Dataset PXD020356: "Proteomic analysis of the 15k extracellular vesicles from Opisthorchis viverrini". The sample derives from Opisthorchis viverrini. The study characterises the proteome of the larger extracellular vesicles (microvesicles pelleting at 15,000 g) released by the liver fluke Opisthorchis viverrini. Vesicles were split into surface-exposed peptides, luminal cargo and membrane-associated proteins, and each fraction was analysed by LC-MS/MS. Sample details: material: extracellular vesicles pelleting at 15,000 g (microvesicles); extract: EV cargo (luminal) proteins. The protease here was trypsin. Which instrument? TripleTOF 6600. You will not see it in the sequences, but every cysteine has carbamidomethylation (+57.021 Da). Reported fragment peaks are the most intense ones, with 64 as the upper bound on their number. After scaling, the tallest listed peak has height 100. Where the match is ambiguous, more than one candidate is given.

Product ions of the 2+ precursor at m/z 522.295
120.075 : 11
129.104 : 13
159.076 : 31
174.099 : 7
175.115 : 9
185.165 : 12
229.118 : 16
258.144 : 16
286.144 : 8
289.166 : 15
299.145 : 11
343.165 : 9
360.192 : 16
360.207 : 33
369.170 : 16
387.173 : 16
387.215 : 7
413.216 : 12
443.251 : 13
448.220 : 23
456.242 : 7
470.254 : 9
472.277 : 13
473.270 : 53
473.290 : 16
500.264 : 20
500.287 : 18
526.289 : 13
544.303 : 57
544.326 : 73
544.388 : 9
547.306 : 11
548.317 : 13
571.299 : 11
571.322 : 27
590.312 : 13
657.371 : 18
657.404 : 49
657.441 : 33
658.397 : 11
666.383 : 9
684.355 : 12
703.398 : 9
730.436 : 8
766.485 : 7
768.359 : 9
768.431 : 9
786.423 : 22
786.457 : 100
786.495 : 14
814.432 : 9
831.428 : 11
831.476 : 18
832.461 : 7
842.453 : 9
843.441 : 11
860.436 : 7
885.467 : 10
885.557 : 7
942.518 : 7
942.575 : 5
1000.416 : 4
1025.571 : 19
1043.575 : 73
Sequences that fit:
- TGVELALANR | 0.99
Modifications: none
Intensity explained: 39%
Source protein: Serpin B6 domain protein (X801_08649, A0A1S8WM73)
Species: Opisthorchis viverrini
Neutral mass: 1042.575 Da
Order not shown by the fragments: L7-A8, N9-R10
Peak labels: 786.46 [y7]; 1043.58 [p]; 544.33 [y5]; 657.40 [y6]; 159.08 [b2]; 500.26 [b5]; 258.14 [b3]; 369.17 [b4-H2O]; 473.29 [y4]; 289.17 [y2]; 472.28 [a5]; 571.30 [b6]; 768.43 [y7-H2O]; 666.38 [b7-H2O]; 942.52 [y9]